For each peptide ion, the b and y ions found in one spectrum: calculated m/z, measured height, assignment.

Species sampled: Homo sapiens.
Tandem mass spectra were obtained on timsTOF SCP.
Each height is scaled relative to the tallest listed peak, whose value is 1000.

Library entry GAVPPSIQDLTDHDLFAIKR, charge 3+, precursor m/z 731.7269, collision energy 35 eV
228.134 Th, 1000 = b(3)
303.214 Th, 482 = y(2)
416.298 Th, 503 = y(3)
487.335 Th, 156 = y(4)
500.290 Th, 411 = y(8)²⁺
509.272 Th, 461 = b(6)
557.804 Th, 660 = y(9)²⁺
622.356 Th, 326 = b(7)
634.404 Th, 518 = y(5)
747.488 Th, 192 = y(6)
786.412 Th, 142 = y(13)²⁺
842.954 Th, 262 = y(14)²⁺
862.515 Th, 468 = y(7)
886.471 Th, 184 = y(15)²⁺
934.997 Th, 730 = y(16)²⁺
945.983 Th, 454 = b(18)²⁺
983.523 Th, 646 = y(17)²⁺
999.573 Th, 340 = y(8)
1010.031 Th, 262 = b(19)²⁺

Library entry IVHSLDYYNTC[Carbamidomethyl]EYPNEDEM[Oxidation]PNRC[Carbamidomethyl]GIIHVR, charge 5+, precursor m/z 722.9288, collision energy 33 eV
274.187 Th, 303 = y(2)
333.184 Th, 730 = b(6)²⁺
350.219 Th, 401 = b(3)
411.246 Th, 526 = y(3)
414.716 Th, 263 = b(7)²⁺
437.251 Th, 454 = b(4)
496.248 Th, 474 = b(8)²⁺
505.787 Th, 441 = y(8)²⁺
524.330 Th, 658 = y(4)
550.335 Th, 197 = b(5)
553.269 Th, 368 = b(9)²⁺
562.809 Th, 421 = y(9)²⁺
603.793 Th, 217 = b(10)²⁺
611.335 Th, 750 = y(10)²⁺
665.362 Th, 678 = b(6)
684.853 Th, 1000 = y(11)²⁺
694.436 Th, 303 = y(6)
748.330 Th, 401 = b(12)²⁺
749.374 Th, 415 = y(12)²⁺
806.888 Th, 335 = y(13)²⁺
828.425 Th, 980 = b(7)
829.861 Th, 335 = b(13)²⁺
854.466 Th, 250 = y(7)
871.409 Th, 243 = y(14)²⁺
928.431 Th, 375 = y(15)²⁺
976.957 Th, 316 = y(16)²⁺
991.488 Th, 257 = b(8)
1057.444 Th, 362 = b(17)²⁺
1058.489 Th, 349 = y(17)²⁺
1105.531 Th, 211 = b(9)
1206.579 Th, 66 = b(10)

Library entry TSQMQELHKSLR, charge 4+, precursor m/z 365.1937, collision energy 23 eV
317.146 Th, 416 = b(3)
320.698 Th, 1000 = y(5)²⁺
375.235 Th, 912 = y(3)
377.240 Th, 487 = y(6)²⁺
503.330 Th, 372 = y(4)
505.791 Th, 761 = y(8)²⁺
640.389 Th, 442 = y(5)
882.516 Th, 558 = y(7)

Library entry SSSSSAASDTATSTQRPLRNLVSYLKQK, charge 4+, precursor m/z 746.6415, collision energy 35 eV
258.679 Th, 804 = y(4)²⁺
262.103 Th, 543 = b(3)
275.171 Th, 587 = y(2)
349.135 Th, 772 = b(4)
403.266 Th, 707 = y(3)
436.167 Th, 522 = b(5)
578.242 Th, 522 = b(7)
665.274 Th, 1000 = b(8)
729.943 Th, 652 = y(12)²⁺
1102.629 Th, 283 = y(19)²⁺

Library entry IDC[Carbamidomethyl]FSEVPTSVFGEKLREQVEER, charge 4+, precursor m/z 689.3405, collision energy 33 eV
229.118 Th, 788 = b(2)
304.162 Th, 576 = y(2)
389.149 Th, 704 = b(3)
473.241 Th, 602 = y(7)²⁺
536.217 Th, 76 = b(4)
593.831 Th, 712 = y(9)²⁺
623.249 Th, 771 = b(5)
660.331 Th, 813 = y(5)
686.863 Th, 1000 = y(11)²⁺
752.292 Th, 297 = b(6)
760.397 Th, 475 = y(12)²⁺
789.374 Th, 297 = y(6)
809.931 Th, 381 = y(13)²⁺
851.360 Th, 246 = b(7)
853.447 Th, 483 = y(14)²⁺
903.971 Th, 704 = y(15)²⁺
952.497 Th, 534 = y(16)²⁺
1002.031 Th, 441 = y(17)²⁺
1049.461 Th, 178 = b(9)
1066.553 Th, 458 = y(18)²⁺

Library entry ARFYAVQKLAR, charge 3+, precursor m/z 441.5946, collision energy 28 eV
228.146 Th, 261 = b(2)
246.156 Th, 181 = y(2)
359.240 Th, 409 = y(3)
375.214 Th, 257 = b(3)
487.335 Th, 1000 = y(4)
538.277 Th, 533 = b(4)
548.319 Th, 268 = y(9)²⁺
609.314 Th, 482 = b(5)
615.394 Th, 431 = y(5)
626.370 Th, 250 = y(10)²⁺
708.383 Th, 203 = b(6)
714.462 Th, 167 = y(6)
785.499 Th, 138 = y(7)
836.441 Th, 286 = b(7)

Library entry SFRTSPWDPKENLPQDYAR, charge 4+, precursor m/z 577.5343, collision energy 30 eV
375.182 Th, 520 = y(6)²⁺
391.209 Th, 486 = b(3)
409.219 Th, 1000 = y(3)
431.714 Th, 520 = b(7)²⁺
431.725 Th, 536 = y(7)²⁺
524.246 Th, 287 = y(4)
579.289 Th, 227 = b(5)
652.305 Th, 625 = y(5)
666.323 Th, 492 = b(11)²⁺
723.344 Th, 437 = b(12)²⁺
723.355 Th, 503 = y(12)²⁺
749.358 Th, 497 = y(6)
779.886 Th, 293 = b(13)²⁺
828.412 Th, 315 = b(14)²⁺
977.448 Th, 122 = b(8)
1105.527 Th, 414 = y(9)

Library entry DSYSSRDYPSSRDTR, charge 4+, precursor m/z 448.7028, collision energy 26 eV
276.167 Th, 633 = y(2)
317.667 Th, 671 = y(5)²⁺
391.194 Th, 348 = y(3)
409.709 Th, 745 = y(7)²⁺
491.241 Th, 1000 = y(8)²⁺
547.295 Th, 118 = y(4)
548.755 Th, 472 = y(9)²⁺
634.327 Th, 267 = y(5)
696.295 Th, 348 = b(6)
721.359 Th, 248 = y(6)
818.411 Th, 273 = y(7)

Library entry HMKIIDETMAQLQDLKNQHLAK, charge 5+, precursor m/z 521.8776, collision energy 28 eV
218.150 Th, 521 = y(2)
269.107 Th, 164 = b(2)
312.189 Th, 950 = b(5)²⁺
331.234 Th, 322 = y(3)
397.202 Th, 214 = b(3)
419.748 Th, 793 = y(7)²⁺
434.223 Th, 936 = b(7)²⁺
468.293 Th, 150 = y(4)
476.290 Th, 464 = y(8)²⁺
484.747 Th, 1000 = b(8)²⁺
510.286 Th, 393 = b(4)
533.804 Th, 700 = y(9)²⁺
550.267 Th, 921 = b(9)²⁺
585.786 Th, 557 = b(10)²⁺
596.352 Th, 436 = y(5)
597.833 Th, 479 = y(10)²⁺
623.370 Th, 386 = b(5)
654.375 Th, 464 = y(11)²⁺
710.394 Th, 350 = y(6)
738.397 Th, 243 = b(6)
838.489 Th, 279 = y(7)
867.439 Th, 293 = b(7)
948.490 Th, 700 = b(16)²⁺
968.487 Th, 64 = b(8)